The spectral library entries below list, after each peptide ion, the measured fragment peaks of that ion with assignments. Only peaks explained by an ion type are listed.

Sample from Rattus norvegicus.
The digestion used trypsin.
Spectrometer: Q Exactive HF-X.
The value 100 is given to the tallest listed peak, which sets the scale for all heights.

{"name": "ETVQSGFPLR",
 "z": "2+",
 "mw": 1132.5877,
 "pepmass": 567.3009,
 "mz_values": [203.100,213.090,216.100,231.100,271.180,288.200,292.130,312.150,367.250,368.230,385.260,393.720,440.210,527.250,532.330,589.350,658.370,676.380,786.420,787.410,804.440,903.510],
 "intensity_values": [10,35,4,13,2,3,2,18,2,23,42,19,3,3,9,40,4,100,9,33,64,21],
 "annotation": ["a2","b2-H2O","int(QS)","b2","y2-NH3","y2","int(SGF)","b3-H2O","y3-H2O","y3-NH3","y3","y7-H2O^2","b4-H2O","b5-H2O","y4","y5","y6-H2O","y6","y7-H2O","y7-NH3","y7","y8"]}
Certainty: 99%

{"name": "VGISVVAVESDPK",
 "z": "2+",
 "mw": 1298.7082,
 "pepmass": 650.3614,
 "mz_values": [244.170,270.180,339.200,357.210,438.270,446.220,456.280,575.270,674.330,745.370,844.440,943.510,1030.540,1200.640],
 "intensity_values": [100,15,33,21,12,15,12,13,19,38,49,16,39,8],
 "annotation": ["y2","b3","b4-H2O","b4","b5-H2O","y4","b5","y5","y6","y7","y8","y9","y10","y12"]}
Certainty: 99%

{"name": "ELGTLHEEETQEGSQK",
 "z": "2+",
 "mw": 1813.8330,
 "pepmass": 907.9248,
 "mz_values": [215.140,216.100,225.120,243.130,251.150,257.160,258.140,267.110,275.170,362.200,383.190,401.210,419.220,496.280,525.190,530.260,548.270,633.340,676.320,707.820,758.350,762.370,777.370,780.390,786.860,843.410,898.920,1020.460,1035.460,1038.470,1121.520,1139.530,1146.490,1164.500,1249.570,1267.580,1283.550,1284.550,1301.560,1378.610,1396.630,1414.640,1522.650,1523.680,1540.680],
 "intensity_values": [32,9,18,16,13,19,38,20,16,24,52,27,64,16,9,11,34,23,9,17,9,17,31,25,33,11,100,20,48,18,13,9,15,62,14,14,8,9,74,9,11,11,8,9,8],
 "annotation": ["a2","int(SQ)","b2-H2O","b2","int(LH)","y2-H2O","y2-NH3","int(HE)","y2","y3","b4-H2O","b4","y4","b5-H2O","int(HEEE)","y5-H2O","y5","b6-H2O","y6","y12^2","y13^2","b7-H2O","y7","b7","y14^2","y15^2","prec-H2O^2","b9-H2O","y9","b9","b10-H2O","b10","y10-H2O","y10","b11-H2O","b11","y11-H2O","y11-NH3","y11","b12-H2O","b12","y12","b14-H2O","b14-NH3","b14"]}
Certainty: 99%

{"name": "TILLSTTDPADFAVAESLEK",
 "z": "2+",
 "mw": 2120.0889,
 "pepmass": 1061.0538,
 "mz_values": [215.140,242.150,258.140,276.160,310.210,314.210,328.220,405.160,413.310,423.290,441.310,476.270,502.230,510.330,528.340,601.300,605.310,638.820,676.350,775.420,846.460,993.530,1108.550,1179.590,1276.640,1391.680,1492.710,1593.750,1680.800,1793.850],
 "intensity_values": [100,8,7,10,12,8,92,6,5,4,14,19,11,5,4,8,13,4,41,15,12,16,9,6,86,20,19,15,27,7],
 "annotation": ["b2","int(AVA)","y2-H2O","y2","b3-H2O","int(LLS)","b3","int(STTD)","a4","b4-H2O","b4","y4","int(PADFA)","b5-H2O","b5","int(PADFAV)","y5","y12^2","y6","y7","y8","y9","y10","y11","y12","y13","y14","y15","y16","y17"]}
Certainty: 99%

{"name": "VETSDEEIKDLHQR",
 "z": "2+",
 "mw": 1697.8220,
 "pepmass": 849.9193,
 "mz_values": [201.120,229.120,231.100,286.150,303.180,312.160,330.170,332.110,374.120,423.210,440.240,455.270,461.150,514.210,519.790,532.230,553.320,575.300,584.310,641.820,643.250,651.320,661.270,668.350,685.340,726.860,735.860,772.290,790.300,791.380,796.440,800.380,840.920,841.410,903.400,909.530,1020.560,1038.570,1146.520,1149.600,1167.610,1259.600,1282.630,1369.660,1396.650,1452.690,1470.720],
 "intensity_values": [51,82,6,5,33,7,16,9,8,6,45,7,13,10,6,8,93,12,26,13,6,7,9,77,26,12,98,7,15,19,100,33,32,24,6,59,5,37,15,5,33,6,24,33,5,6,28],
 "annotation": ["a2","b2","int(ET)","y2-NH3","y2","b3-H2O","b3","int(SDE)","int(DEE)","y3-NH3","y3","y7^2","int(SDEE)","b5-H2O","y8^2","b5","y4","y9-H2O^2","y9^2","y10^2","b6-H2O","y5-NH3","b6","y5","y11^2","y12-H2O^2","y12^2","b7-H2O","b7","y13-H2O^2","y6","y13^2","prec-H2O^2","prec-NH3^2","b8","y7","y8-H2O","y8","b10","y9-H2O","y9","b11","y10","y11","b12","y12-H2O","y12"]}
Certainty: 99%

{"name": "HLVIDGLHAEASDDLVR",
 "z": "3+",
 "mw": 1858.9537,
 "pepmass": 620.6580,
 "mz_values": [223.150,251.150,308.170,332.210,350.220,385.210,387.270,443.250,502.300,556.770,635.350,641.820,699.330,704.350,720.440,748.440,755.870,775.390,805.410,861.950,886.430,904.440,975.470,1112.540],
 "intensity_values": [95,99,16,33,15,12,40,29,37,53,30,23,14,17,17,43,17,46,27,13,13,65,100,32],
 "annotation": ["b4-H2O^2","b2","int(GLH)","b3-H2O","b3","int(VIDG)","y3","b8^2","y4","y10^2","b6","y12^2","y13^2","y6","a7","b7","y14^2","y7","y15^2","y16^2","y8-H2O","y8","y9","y10"]}
Certainty: 99%